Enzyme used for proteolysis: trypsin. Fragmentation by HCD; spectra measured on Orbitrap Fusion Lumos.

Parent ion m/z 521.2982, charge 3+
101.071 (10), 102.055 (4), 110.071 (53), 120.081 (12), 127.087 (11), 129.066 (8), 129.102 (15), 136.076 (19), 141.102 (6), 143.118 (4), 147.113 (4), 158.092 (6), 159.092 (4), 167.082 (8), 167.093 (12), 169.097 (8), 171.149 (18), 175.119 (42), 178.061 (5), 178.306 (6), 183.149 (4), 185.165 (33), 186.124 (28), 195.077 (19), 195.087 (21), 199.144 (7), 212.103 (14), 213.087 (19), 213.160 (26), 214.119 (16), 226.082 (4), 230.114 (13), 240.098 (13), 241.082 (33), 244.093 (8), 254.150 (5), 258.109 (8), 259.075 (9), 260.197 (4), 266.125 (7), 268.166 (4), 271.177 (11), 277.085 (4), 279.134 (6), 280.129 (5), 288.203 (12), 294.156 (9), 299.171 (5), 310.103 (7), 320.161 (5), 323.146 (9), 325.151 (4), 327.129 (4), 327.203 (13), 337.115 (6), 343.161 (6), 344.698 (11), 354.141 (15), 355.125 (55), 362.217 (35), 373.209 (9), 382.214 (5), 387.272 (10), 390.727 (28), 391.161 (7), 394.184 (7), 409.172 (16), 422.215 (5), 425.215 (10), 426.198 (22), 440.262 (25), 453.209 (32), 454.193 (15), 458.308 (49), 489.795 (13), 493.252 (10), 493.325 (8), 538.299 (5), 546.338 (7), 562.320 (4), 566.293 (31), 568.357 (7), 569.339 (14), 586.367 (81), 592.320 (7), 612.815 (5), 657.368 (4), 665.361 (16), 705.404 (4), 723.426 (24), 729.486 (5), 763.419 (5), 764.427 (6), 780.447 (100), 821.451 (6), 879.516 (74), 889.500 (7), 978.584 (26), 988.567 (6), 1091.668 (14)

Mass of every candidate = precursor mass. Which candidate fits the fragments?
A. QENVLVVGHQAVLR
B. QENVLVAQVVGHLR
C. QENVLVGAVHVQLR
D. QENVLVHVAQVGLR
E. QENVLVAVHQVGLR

(A)

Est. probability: 0.99
Ion assignments: 780.447 [y7] | 586.367 [y5] | 879.516 [y8] | 355.125 [b3-NH3] | 110.071 [immonium H] | 458.308 [y4] | 175.119 [y1] | 362.217 [y6(2+)] | 185.165 [int VL-CO] | 241.082 [b2-NH3] | 453.209 [b4-H2O] | 566.293 [b5-H2O] | 390.727 [y7(2+)] | 186.124 [int NV-CO] | 978.584 [y9] | 213.160 [int VL] | 440.262 [y8(2+)] | 723.426 [y6] | 195.087 [int GH] | 171.149 [int VV-CO] | 214.119 [int NV] | 665.361 [b6-H2O] | 354.141 [b3-H2O] | 454.193 [b4-NH3] | 1091.668 [y10] | 569.339 [y5-NH3] | 230.114 [a2] | 489.795 [y9(2+)] | 327.203 [int NVL] | 240.098 [b2-H2O] | 288.203 [y2] | 167.093 [int GH-CO] | 271.177 [y2-NH3] | 101.071 [a1] | 387.272 [y3] | 323.146 [int GHQ] | 294.156 [int VGH] | 244.093 [int EN] | 258.109 [b2] | 199.144 [int VV] | 266.125 [int HQ] | 546.338 [y10(2+)] | 394.184 [int GHQA] | 821.451 [b8-H2O] | 158.092 [y1-NH3] | 764.427 [b7-H2O] | 343.161 [int ENV] | 299.171 [int QAV] | 422.215 [int VGHQ] | 763.419 [y7-NH3] | 382.214 [y7-NH3(2+)] | 226.082 [int EN-H2O] | 325.151 [int ENV-H2O] | 102.055 [immonium E]